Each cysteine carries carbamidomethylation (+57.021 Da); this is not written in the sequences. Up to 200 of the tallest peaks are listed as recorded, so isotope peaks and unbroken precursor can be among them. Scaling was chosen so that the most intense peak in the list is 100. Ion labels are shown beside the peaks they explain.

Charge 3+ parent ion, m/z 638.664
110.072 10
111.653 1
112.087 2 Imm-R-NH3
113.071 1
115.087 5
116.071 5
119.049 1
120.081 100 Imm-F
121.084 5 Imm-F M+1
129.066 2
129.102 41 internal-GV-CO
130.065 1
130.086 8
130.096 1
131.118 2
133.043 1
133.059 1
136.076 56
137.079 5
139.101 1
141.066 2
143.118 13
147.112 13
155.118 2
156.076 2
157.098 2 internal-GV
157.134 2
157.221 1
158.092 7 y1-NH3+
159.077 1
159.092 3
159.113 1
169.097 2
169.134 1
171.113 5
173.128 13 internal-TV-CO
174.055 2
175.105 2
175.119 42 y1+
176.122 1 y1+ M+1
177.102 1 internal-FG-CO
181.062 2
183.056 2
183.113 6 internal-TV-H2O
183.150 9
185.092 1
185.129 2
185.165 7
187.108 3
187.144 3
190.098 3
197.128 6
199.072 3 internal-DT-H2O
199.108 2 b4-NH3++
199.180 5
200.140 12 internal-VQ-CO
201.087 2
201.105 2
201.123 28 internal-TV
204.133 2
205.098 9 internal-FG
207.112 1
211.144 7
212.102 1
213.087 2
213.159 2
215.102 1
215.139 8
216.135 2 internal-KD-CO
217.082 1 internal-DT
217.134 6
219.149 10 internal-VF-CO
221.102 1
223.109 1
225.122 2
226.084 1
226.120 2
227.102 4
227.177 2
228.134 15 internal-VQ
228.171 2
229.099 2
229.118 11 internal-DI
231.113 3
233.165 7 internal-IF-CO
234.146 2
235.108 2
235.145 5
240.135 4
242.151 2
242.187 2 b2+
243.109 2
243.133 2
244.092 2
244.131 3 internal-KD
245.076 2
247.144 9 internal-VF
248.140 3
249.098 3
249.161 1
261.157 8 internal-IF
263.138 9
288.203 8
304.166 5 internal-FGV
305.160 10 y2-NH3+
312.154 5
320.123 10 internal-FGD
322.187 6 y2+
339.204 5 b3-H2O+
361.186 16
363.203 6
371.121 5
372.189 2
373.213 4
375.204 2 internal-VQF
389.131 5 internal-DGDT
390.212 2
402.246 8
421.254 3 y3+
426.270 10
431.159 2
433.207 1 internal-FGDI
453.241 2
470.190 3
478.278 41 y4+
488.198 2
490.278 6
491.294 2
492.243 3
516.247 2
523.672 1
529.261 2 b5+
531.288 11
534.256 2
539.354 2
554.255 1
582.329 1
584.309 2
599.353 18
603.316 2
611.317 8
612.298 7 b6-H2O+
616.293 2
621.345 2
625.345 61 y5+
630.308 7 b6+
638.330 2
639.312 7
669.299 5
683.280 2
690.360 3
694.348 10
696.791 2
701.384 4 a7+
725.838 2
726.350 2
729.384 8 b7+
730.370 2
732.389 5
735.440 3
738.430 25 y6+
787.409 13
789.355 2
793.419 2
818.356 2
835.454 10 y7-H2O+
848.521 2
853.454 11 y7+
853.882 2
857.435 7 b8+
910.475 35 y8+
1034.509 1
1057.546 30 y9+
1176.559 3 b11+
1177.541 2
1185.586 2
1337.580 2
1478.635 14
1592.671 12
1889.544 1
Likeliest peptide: IKDGDTVQFGDIFGVFR
Estimated probability: 99%
Competing matches: none
Chemical formula: C88H132N22O26; Neutral mass: 1912.970 Da

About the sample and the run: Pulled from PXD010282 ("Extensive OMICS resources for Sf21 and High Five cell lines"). Organisms in this study: Spodoptera frugiperda and Trichoplusia ni. Experimental condition: strain: Sf21; material: cells; extract: tryptic peptides, high pH reversed-phase prefractionated; method: MaxQuant Andromeda peak list, HCD FTMS. The proteins had been digested by trypsin. Peaks come from MaxQuant's processed lists, in which most multiply charged fragments are given as 1+.